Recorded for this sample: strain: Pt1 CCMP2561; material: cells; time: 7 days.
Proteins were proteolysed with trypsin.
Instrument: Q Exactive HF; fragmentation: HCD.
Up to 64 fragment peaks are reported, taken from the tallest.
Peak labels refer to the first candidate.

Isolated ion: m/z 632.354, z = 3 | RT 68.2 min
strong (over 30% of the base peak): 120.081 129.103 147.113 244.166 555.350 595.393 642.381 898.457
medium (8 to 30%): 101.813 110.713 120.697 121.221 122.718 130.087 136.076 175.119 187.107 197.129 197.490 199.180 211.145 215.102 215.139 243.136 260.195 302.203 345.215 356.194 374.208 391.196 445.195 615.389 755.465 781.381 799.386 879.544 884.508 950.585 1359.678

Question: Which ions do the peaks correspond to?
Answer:
147.113  y1
244.166  y2
345.215  y3
555.350  y5
642.381  y6
755.465  y7
884.508  y8
799.386  b8
898.457  b9
129.103  y1-H2O
130.087  y1-NH3
781.381  b8-H2O
391.196  b8-H2O++

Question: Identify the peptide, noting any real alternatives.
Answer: KGVNTPDSVLEISPLTPK
Confidence: very strong

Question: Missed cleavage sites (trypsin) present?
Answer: It contains 1, located after K1.

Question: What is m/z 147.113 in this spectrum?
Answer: The peak at m/z 147.113 is y1: the last residue (K), charge 1+.

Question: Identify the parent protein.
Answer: Pyruvate kinase (PK1, Q2TSX0), residues 306 to 323 (not unique: other genes encoding it, 2).

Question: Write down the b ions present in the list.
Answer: b8 and b9.